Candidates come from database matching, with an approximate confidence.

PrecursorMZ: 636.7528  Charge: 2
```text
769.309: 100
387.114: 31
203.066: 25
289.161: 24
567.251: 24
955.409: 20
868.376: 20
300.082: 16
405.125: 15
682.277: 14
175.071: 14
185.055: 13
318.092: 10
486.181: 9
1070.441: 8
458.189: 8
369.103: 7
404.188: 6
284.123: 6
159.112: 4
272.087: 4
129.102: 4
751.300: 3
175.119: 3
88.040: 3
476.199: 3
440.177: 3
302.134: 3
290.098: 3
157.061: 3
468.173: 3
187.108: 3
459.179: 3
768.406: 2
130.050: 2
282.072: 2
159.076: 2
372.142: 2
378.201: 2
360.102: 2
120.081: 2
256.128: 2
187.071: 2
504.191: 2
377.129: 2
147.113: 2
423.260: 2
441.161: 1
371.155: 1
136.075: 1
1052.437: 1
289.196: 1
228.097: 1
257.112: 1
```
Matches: {"DSDSVSDYDGGR": "99%"}
Share of listed intensity explained: 85%
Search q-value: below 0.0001
Source protein: Protein disulfide-isomerase A6 homolog (100113567, A0A7M7LJ81)
Location: 244-255
Observed mass: 1271.491 Da
Matched peaks: y7 = 769.309 | b4-H2O = 387.114 | b2 = 203.066 | y3 = 289.161 | y5 = 567.251 | y9 = 955.409 | y8 = 868.376 | b3-H2O = 300.082 | b4 = 405.125 | y6 = 682.277 | a2 = 175.071 | b2-H2O = 185.055 | b3 = 318.092 | b5-H2O = 486.181 | y10 = 1070.441 | y4 = 404.188 | int DSV-H2O = 284.123 | int SV-CO = 159.112 | y7-H2O = 751.300 | y1 = 175.119 | a1 = 88.040 | a5 = 476.199 | int DSV = 302.134 | a3 = 290.098 | int SV = 187.108 | b5 = 504.191 | a4 = 377.129 | Y immonium = 136.075

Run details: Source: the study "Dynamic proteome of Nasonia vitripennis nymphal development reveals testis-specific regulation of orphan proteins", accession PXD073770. The sample originates from Nasonia vitripennis. Enzyme: trypsin. For these measurements the instrument was Q Exactive HF.